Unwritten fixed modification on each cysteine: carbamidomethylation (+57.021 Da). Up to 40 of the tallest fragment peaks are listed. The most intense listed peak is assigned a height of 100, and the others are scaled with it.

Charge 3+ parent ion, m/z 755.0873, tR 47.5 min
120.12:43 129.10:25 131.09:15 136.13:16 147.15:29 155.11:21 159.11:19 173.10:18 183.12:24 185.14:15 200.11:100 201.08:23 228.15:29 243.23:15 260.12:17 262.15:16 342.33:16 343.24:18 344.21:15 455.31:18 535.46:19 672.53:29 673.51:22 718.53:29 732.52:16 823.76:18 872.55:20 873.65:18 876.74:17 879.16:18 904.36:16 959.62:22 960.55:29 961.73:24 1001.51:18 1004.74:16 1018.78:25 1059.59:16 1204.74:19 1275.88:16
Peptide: NINFQASGGVASLQDIIFLKK 90%
Matched intensity: 43%; Bond coverage: 8 of 20; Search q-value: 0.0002; Protein: 1-(5-phosphoribosyl)-5-[(5-phosphoribosylamino)methylideneamino] imidazole-4-carboxamide isomerase (hisA, P57205); Protein positions: 196-216; Order not shown by the fragments: N1-I2, F4-V10, S12-L13, D15-I17, F18-K20
Identified fragments: 147.15 is y1, 535.46 is y4, 876.74 is y7, 1004.74 is y8, 1204.74 is y10, 1275.88 is y11, 1018.78 is y19++, 228.15 is b2, 342.33 is b3, 1059.59 is b11, 129.10 is y1-H2O, 879.16 is y17-H2O++, 200.11 is a2, 120.12 is imm. F

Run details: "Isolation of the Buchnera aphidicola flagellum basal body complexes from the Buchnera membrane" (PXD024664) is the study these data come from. The material is from Buchnera aphidicola str. APS (Acyrthosiphon pisum). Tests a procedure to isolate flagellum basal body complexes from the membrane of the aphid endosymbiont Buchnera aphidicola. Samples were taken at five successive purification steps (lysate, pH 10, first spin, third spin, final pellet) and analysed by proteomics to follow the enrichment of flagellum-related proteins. Sample conditions: strain: APS (symbiont of Acyrthosiphon pisum); material: Buchnera cells isolated from pea aphids; host: Acyrthosiphon pisum line LSR1, 4th instar. The digest was prepared with trypsin. Acquisition was done on Orbitrap Fusion. Expect fragment mass errors of up to 0.5 m/z.